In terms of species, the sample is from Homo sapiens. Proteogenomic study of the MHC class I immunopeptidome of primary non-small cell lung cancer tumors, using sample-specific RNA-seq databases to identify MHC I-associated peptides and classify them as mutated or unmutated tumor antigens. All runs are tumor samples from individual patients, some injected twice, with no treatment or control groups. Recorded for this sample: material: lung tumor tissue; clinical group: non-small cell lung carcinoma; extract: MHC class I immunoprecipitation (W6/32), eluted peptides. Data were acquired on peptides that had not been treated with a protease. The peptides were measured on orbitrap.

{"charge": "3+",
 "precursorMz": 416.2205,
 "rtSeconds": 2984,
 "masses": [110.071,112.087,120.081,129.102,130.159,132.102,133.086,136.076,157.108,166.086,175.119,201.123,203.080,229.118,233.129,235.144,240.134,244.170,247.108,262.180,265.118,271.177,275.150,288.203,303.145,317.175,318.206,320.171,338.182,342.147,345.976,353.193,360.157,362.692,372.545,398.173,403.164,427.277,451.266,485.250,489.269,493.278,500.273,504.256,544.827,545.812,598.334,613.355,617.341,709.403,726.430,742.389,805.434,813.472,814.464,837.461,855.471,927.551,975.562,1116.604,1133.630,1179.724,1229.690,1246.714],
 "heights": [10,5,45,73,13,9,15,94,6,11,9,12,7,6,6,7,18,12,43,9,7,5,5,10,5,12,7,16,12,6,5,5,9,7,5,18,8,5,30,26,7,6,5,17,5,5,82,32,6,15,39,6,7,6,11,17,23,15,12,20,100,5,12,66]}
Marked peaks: 132.102 y1, 288.203 y2, 451.266 y3, 598.334 y4, 726.430 y5, 855.471 y6, 271.177 y2-NH3, 709.403 y5-NH3, 837.461 y6-H2O, 265.118 a2, 112.087 immonium R-NH3, 120.081 immonium F, 136.076 immonium Y
Peptide candidates:
1) EYVEKFYRI, 99%
Molecular formula: C60H87N13O16
Calculated monoisotopic mass: 1245.6394 Da
Precursor error: +0.2 ppm
Bond coverage: 6 of 8
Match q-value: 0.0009
From protein: DNA repair protein RAD50 (RAD50, Q92878)
Organism: Homo sapiens
Order not shown by the fragments: E1-V3